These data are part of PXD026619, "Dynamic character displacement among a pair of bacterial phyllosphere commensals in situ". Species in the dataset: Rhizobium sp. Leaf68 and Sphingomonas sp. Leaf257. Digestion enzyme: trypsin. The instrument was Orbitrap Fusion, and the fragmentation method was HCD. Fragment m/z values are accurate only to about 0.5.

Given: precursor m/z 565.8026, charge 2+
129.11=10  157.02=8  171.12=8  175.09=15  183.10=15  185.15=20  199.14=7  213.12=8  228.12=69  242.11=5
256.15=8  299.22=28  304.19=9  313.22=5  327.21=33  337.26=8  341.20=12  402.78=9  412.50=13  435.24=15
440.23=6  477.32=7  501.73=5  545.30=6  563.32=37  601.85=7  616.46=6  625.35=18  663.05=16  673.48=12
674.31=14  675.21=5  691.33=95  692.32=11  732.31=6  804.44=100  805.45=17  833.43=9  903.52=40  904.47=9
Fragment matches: y1 +R = 175.09, y2 +E = 304.19, y3 +M = 435.24, y4 +Q = 563.32, y5 +Q = 691.33, y6 +I = 804.44, y6 2+ = 402.78, y7 +V = 903.52, y8 2+ +V = 501.73, b2 +AG = 129.11, b3 +V = 228.12, b4 +V = 327.21, b5 +I = 440.23, y4-H2O = 545.30, y5-NH3 = 674.31, y5-H2O 2+ = 337.26, a4 = 299.22, y5-NH3 isotope = 675.21, y5 isotope = 692.32, y6 isotope = 805.45, y7 isotope = 904.47
Call: AGVVIQQMER, probability 99%
Modified residues: none
Molecular formula: C47H83N15O15S
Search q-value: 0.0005
Source protein: peptidoglycan glycosyltransferase (N4G62_10090, A0ABU5LR00)
Position in protein: 243-252
Precursor neutral mass: 1129.591 Da
Residues whose order the peaks leave open: A1-G2